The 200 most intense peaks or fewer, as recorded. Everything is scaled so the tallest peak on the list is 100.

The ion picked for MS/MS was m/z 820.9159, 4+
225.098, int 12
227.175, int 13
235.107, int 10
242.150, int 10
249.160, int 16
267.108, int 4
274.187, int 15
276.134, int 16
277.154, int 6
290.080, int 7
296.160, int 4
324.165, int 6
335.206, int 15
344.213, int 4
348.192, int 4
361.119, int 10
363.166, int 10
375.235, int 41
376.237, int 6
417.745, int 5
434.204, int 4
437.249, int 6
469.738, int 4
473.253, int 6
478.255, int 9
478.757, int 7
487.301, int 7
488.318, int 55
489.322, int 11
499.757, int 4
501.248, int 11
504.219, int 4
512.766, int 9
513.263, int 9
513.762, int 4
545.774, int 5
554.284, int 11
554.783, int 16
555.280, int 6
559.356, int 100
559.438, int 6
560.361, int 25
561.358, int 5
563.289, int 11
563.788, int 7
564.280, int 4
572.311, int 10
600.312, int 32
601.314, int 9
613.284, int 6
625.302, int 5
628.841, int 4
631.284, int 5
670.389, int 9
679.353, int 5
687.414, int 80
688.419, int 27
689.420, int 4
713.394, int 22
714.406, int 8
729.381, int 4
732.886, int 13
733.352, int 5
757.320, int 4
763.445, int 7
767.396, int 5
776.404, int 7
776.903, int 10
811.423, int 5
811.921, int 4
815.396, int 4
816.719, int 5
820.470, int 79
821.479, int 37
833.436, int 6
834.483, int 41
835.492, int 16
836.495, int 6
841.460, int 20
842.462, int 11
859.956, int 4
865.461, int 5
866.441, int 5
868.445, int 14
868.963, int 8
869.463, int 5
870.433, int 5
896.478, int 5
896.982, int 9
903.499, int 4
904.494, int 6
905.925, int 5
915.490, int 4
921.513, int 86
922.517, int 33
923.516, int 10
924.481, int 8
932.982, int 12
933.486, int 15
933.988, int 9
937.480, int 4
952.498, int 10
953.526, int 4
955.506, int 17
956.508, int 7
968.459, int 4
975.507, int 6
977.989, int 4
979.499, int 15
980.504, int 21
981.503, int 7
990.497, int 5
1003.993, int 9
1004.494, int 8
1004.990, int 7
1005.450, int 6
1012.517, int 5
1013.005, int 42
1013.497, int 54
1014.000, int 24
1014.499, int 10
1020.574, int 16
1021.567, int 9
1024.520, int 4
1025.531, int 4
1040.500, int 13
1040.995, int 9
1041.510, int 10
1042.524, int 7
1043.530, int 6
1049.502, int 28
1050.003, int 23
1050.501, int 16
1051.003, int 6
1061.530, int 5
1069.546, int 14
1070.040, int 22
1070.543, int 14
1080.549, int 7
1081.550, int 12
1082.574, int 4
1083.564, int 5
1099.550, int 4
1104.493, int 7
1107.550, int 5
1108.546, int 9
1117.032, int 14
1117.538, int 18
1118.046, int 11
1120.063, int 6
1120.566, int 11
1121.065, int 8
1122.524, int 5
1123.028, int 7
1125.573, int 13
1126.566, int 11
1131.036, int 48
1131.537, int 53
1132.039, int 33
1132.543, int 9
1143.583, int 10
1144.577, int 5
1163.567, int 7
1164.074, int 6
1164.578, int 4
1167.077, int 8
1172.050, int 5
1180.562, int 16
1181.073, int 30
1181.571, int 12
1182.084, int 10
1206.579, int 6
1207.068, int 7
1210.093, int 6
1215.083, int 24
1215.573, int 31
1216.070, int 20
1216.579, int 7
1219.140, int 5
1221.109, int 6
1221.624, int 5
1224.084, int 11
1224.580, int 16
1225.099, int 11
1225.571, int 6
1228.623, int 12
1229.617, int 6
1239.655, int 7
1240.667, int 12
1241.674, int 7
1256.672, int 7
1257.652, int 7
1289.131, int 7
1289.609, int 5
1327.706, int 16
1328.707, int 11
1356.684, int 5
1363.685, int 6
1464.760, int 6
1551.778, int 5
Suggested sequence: YLSHVLQNSTLC[Carbamidomethyl]EALSHSGYVSFQALTVR (confidence 99%)
Elemental formula: C145H226N40O45S
Calculated mass: 3279.6346 Da
Precursor mass error: -0.0 ppm
Intensity explained: 76%
Cleavages seen: 24 of 28
Protein's organism: Homo sapiens
Order not fixed by the main ion series: Y1-L2, S3-H4, A14-L15, V28-R29
Peak assignments: 559.36 [y5], 921.51 [y8], 687.41 [y6], 488.32 [y4], 1013.50 [y18++ 13C], 1131.54 [b20++ 13C], 1131.04 [b20++], 1013.01 [y18++], 834.48 [y7], 375.24 [y3], 922.52 [y8 13C], 1132.04 [b20++ 13C2], 600.31 [b5], 1215.57 [b22-H2O++ 13C], 1181.07 [b21++ 13C], 1049.50 [b19++], 688.42 [y6 13C], 560.36 [y5 13C], 1014.00 [y18++ 13C2], 1215.08 [b22-H2O++], 1050.00 [b19++ 13C], 713.39 [b6], 1070.04 [y19++ 13C], 841.46 [b7], 1216.07 [b22-H2O++ 13C2], 955.51 [b8], 276.13 [int(FQ)], 1020.57 [y9], 835.49 [y7 13C], 249.16 [a2], 1327.71 [y12], 1180.56 [b21++], 1224.58 [b22++ 13C], 1050.50 [b19++ 13C2], 335.21 [y6-H2O++], 274.19 [y2], 933.49 [y17++ 13C], 1069.55 [y19++], 1070.54 [y19++ 13C2], 868.45 [y16++], 1125.57 [b10-H2O], 1040.50 [b19-H2O++], 732.89 [y13++], 225.10 [int(SH)], 932.98 [y17++], 1240.67 [y11], 1181.57 [b21++ 13C2], 489.32 [y4 13C], 1224.08 [b22++], 501.25 [b4], 563.29 [b10-H2O++], 842.46 [b7 13C], 1328.71 [y12 13C], 1120.57 [y20++ 13C], 1126.57 [b10-H2O 13C], 1225.10 [b22++ 13C2], 572.31 [a5], 1041.51 [b19-H2O++ 13C2], 361.12 [int(C[Carbamidomethyl]EA)], 1143.58 [b10], 776.90 [y14++ 13C], 363.17 [int(SFQ)], 1182.08 [b21++ 13C3], 923.52 [y8 13C2], 242.15 [int(LQ)], 235.11 [int(SF)], 1014.50 [y18++ 13C3], 1021.57 [y9 13C], 1003.99 [y18-H2O++], 1041.00 [b19-H2O++ 13C], 478.26 [b8++], 512.77 [b9-H2O++], 513.26 [b9-H2O++ 13C], 933.99 [y17++ 13C2], 601.31 [b5 13C], 670.39 [y6-NH3], 1132.54 [b20++ 13C3], 714.41 [b6 13C], 1004.49 [y18-H2O++ 13C], 1121.07 [y20++ 13C2], 924.48 [y17-NH3++], 1004.99 [y18-H2O++ 13C2], 563.79 [b10-H2O++ 13C], 1256.67 [b11], 956.51 [b8 13C], 478.76 [b8++ 13C], 1241.67 [y11 13C], 1216.58 [b22-H2O++ 13C3], 290.08 [int(C[Carbamidomethyl]E)], 1163.57 [y21++], 1123.03 [b20-NH3++ 13C], 776.40 [y14++], 1289.13 [b23-NH3++], 1239.66 [b11-NH3], 836.50 [y7 13C2], 1051.00 [b19++ 13C3], 904.49 [y8-NH3], 277.15 [b2], 1120.06 [y20++], 1164.07 [y21++ 13C], 437.25 [int(LSHV)], 376.24 [y3 13C], 1464.76 [y13], 324.17 [int(SHV)], 473.25 [a4], 1144.58 [b10 13C], 1551.78 [y14], 1122.52 [b20-NH3++], 1172.05 [b21-NH3++], 561.36 [y5 13C2], 417.75 [y7++], 767.40 [y14-H2O++], 564.28 [b10-H2O++ 13C2], 344.21 [y6++], 1025.53 [b9-H2O 13C], 504.22 [int(TLC[Carbamidomethyl]E)], 689.42 [y6 13C2], 903.50 [y8-H2O], 968.46 [b17-H2O++], 1164.58 [y21++ 13C2], 628.84 [b11++], 513.76 [b9-H2O++ 13C2], 937.48 [b8-H2O], 434.20 [int(SFQA)], 1024.52 [b9-H2O], 348.19 [b6-H2O++], 859.96 [y16-NH3++], 469.74 [b8-NH3++]

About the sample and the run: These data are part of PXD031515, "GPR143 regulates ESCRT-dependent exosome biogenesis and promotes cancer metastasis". In terms of species, the sample is from Homo sapiens. MS used: Q Exactive.